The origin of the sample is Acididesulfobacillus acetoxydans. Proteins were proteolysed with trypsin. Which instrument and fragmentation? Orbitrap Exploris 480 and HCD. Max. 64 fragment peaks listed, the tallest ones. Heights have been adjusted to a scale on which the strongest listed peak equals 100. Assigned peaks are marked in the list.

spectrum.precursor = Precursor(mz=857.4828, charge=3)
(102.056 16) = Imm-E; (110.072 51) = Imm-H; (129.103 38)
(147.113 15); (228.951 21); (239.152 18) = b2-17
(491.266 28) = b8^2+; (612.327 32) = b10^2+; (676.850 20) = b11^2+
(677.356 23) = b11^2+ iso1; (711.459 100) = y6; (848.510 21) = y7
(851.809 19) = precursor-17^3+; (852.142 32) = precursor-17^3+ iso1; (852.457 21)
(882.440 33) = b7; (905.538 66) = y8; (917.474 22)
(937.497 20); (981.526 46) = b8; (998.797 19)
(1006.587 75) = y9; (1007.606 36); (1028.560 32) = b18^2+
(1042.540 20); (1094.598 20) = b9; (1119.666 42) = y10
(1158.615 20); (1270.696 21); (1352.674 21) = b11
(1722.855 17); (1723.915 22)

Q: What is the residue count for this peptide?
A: Its length is 22 residues.

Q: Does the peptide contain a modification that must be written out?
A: Negative.

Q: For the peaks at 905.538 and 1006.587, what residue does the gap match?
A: A gap of 101.049 fits threonine (T), residue mass 101.048.

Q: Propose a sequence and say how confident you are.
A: VRPEVWDVLEEVITGHPVLLNR (confidence 99%)

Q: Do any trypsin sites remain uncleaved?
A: No missed cleavages.

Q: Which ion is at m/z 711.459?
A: Ion y6 is the peak at m/z 711.459: the last 6 residues (PVLLNR), charge 1+.

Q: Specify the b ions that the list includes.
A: b7, b8, b9, b10, b11 and b18.